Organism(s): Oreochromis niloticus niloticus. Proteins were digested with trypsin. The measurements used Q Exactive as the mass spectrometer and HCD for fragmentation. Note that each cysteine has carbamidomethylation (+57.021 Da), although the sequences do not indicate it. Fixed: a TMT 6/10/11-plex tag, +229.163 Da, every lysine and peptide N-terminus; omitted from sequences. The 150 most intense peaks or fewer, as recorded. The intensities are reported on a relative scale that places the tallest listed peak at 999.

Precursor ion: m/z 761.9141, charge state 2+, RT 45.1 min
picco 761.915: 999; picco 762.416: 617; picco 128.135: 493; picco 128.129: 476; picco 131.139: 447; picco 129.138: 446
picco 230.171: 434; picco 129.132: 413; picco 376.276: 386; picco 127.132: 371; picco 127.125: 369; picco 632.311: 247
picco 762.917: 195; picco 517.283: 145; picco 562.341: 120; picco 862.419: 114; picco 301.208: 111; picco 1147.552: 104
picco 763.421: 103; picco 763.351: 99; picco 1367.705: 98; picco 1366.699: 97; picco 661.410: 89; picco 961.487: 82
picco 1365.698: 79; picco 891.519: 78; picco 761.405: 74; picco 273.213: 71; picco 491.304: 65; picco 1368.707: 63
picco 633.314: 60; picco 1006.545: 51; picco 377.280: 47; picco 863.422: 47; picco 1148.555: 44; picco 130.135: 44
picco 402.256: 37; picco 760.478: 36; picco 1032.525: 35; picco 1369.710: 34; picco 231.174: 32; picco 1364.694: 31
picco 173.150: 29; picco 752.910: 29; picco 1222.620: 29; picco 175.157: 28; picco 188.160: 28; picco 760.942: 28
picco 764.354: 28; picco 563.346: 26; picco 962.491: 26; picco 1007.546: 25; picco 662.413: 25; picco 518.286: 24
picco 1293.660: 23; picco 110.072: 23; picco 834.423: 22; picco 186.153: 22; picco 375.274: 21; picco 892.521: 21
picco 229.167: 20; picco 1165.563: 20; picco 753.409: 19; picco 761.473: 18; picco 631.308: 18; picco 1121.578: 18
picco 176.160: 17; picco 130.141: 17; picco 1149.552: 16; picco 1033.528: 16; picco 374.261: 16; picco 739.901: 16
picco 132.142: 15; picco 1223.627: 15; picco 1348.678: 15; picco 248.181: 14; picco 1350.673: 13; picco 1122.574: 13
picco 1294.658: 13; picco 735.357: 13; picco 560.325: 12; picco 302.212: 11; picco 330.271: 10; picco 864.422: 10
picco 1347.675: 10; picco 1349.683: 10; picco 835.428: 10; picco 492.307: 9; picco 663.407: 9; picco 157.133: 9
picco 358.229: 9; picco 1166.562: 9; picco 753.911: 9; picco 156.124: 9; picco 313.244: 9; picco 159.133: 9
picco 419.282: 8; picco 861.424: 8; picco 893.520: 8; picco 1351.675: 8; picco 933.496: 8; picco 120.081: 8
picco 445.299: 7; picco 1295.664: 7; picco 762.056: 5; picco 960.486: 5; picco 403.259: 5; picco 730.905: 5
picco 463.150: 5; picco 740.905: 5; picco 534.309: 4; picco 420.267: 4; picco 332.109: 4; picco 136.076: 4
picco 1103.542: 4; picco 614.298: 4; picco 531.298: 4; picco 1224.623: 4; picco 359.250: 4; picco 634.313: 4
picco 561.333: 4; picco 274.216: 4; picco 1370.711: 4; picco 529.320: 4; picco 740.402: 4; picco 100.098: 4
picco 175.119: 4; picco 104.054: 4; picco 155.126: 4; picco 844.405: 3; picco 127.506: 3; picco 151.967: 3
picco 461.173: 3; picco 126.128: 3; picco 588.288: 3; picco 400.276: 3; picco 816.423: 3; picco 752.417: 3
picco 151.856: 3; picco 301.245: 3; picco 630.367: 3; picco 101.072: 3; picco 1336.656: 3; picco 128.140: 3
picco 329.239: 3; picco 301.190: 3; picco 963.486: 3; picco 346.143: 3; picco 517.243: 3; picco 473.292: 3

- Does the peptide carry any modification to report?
  The answer is no.

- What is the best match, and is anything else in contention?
  ATDDMVVADK
ID confidence: 99%

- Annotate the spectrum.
  761.92 [prec 2+], 762.42 [prec 2+ M+1], 128.14 [reporter ion], 128.13 [reporter ion], 131.14 [reporter ion], 129.14 [reporter ion], 230.17 [cleaved tag], 129.13 [reporter ion], 376.28 [y1], 127.13 [reporter ion], 127.13 [reporter ion], 632.31 [b4], 762.92 [prec 2+ M+2], 517.28 [b3], 562.34 [y3], 862.42 [b6], 301.21 [b1], 1147.55 [b9], 763.42 [prec 2+ M+3], 661.41 [y4], 961.49 [b7], 891.52 [y6], 273.21 [a1], 491.30 [y2], 633.31 [b4 M+1], 1006.55 [y7], 377.28 [y1 M+1], 863.42 [b6 M+1], 1148.56 [b9 M+1], 130.14 [reporter ion], 402.26 [b2], 1032.53 [b8], 231.17 [cleaved tag M+1], 752.91 [prec-H2O 2+], 1222.62 [y9], 563.35 [y3 M+1], 962.49 [b7 M+1], 1007.55 [y7 M+1], 662.41 [y4 M+1], 518.29 [b3 M+1], 834.42 [a6], 892.52 [y6 M+1], 753.41 [prec-H2O 2+ M+1], 1121.58 [y8], 130.14 [reporter ion], 1149.55 [b9 M+2], 1033.53 [b8 M+1], 374.26 [a2], 132.14 [reporter ion M+1], 1223.63 [y9 M+1], 1122.57 [y8 M+1], 302.21 [b1 M+1], 864.42 [b6 M+2], 835.43 [a6 M+1], 492.31 [y2 M+1], 753.91 [prec-H2O 2+ M+2], 893.52 [y6 M+2], 933.50 [a7], 403.26 [b2 M+1], 463.15 [int TDDM], 332.11 [int TDD], 614.30 [b4-H2O], 1224.62 [y9 M+2], 359.25 [y1-NH3], 634.31 [b4 M+2], 274.22 [a1 M+1], 104.05 [M immonium], 844.41 [b6-H2O], 461.17 [int DDMV], 126.13 [reporter ion], 128.14 [reporter ion], 346.14 [int DMV], 473.29 [y2-H2O]

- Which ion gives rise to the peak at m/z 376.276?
  Ion: y1. m/z: 376.276. Corresponds to the last residue (K), charge 1+.

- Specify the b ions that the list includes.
  b1, b2, b3, b4, b6, b7, b8 and b9.

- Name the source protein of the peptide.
  Proteasome subunit beta (PSMB10, I3K0G8), residues 75 to 84.

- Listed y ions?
  y1, y2, y3, y4, y6, y7, y8 and y9.